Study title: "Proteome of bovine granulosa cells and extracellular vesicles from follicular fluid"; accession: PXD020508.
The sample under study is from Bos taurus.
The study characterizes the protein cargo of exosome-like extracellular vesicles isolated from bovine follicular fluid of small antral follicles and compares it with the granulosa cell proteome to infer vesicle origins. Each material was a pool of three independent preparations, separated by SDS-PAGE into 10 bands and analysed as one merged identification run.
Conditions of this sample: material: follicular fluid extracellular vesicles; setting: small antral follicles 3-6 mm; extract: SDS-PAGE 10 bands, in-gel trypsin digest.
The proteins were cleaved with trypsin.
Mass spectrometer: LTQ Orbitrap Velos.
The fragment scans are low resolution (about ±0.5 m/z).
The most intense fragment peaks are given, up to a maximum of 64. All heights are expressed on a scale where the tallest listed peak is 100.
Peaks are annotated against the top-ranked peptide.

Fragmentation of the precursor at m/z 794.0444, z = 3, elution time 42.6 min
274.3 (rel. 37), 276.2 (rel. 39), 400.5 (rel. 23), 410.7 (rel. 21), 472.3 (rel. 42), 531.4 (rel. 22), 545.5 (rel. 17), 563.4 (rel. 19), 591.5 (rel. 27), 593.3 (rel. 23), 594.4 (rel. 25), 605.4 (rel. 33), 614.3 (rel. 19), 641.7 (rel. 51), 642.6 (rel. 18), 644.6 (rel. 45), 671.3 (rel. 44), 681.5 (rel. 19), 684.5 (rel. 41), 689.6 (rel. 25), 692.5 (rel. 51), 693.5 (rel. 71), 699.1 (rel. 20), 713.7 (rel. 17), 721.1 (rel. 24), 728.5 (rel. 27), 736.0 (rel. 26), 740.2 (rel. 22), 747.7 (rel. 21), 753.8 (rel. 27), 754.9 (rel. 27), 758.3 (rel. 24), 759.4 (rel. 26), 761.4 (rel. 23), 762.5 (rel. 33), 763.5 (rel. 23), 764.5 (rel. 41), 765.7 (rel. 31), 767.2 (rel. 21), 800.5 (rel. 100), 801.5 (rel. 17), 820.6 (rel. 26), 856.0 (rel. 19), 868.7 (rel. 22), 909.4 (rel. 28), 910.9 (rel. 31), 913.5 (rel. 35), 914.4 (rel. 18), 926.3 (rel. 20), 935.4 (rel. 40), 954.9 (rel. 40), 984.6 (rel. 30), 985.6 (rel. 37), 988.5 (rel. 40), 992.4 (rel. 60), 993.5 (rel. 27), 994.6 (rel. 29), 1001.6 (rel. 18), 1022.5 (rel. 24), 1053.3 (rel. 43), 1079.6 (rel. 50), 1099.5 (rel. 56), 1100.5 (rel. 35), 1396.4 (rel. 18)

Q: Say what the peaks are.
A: y(2) +TR 276.2, y(5) +SLE 605.4, y(6) +S 692.5, y(7) +K 820.6, y(7)²⁺ 410.7, y(8) +D 935.4, y(9) +G 992.4, y(10) +S 1079.6, y(12)²⁺ +TT 641.7, y(13)²⁺ +D 699.1, y(18)²⁺ 954.9, b(4) 472.3, b(6) +AQ 671.3, b(7) +E 800.5, b(8) +I 913.5, b(9) +A 984.6, b(10) +D 1099.5, b(19)²⁺ 988.5, b(20)²⁺ +E 1053.3, b(7)+i 801.5, b(8)+i 914.4, y(9)+i 993.5, b(10)+i 1100.5

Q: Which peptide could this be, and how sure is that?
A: AREDAQEIADTTSGDKSSLETR, 99%